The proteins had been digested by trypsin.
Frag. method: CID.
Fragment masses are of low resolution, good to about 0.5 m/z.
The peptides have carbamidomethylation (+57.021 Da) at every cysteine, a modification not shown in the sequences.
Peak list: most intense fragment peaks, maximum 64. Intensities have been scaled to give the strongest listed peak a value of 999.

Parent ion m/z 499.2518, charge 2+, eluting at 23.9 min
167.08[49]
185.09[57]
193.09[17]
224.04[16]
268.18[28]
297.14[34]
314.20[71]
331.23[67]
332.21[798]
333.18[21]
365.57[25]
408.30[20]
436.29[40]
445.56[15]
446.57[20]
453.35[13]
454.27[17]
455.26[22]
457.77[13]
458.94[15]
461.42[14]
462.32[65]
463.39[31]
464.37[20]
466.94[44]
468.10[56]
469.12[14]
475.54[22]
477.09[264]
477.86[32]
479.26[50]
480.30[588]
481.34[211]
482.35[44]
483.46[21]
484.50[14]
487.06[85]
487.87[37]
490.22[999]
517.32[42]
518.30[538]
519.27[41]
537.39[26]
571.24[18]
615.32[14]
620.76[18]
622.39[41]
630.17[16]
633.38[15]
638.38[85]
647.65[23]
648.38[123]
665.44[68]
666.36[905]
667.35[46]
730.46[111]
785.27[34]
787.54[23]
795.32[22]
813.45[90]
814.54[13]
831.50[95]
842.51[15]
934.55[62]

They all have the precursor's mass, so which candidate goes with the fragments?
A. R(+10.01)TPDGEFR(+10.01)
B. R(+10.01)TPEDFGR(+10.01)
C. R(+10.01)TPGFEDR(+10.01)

A. Ion matches (b and y): 13 for A, 7 for B and 7 for C.

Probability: 0.99
Peaks accounted for:
- precursor-H2O^2+, 490.22
- b6, 666.36
- y2, 332.21
- b4, 480.30
- y4, 518.30
- b4 isotope, 481.34
- b6-H2O, 648.38
- y6, 730.46
- y7, 831.50
- b7, 813.45
- a6, 638.38
- y2-H2O, 314.20
- b4-H2O, 462.32
- y1, 185.09
- y1-H2O, 167.08
- b6 isotope, 667.35
- b2, 268.18
- b5, 537.39
- b7-H2O, 795.32
- b7 isotope, 814.54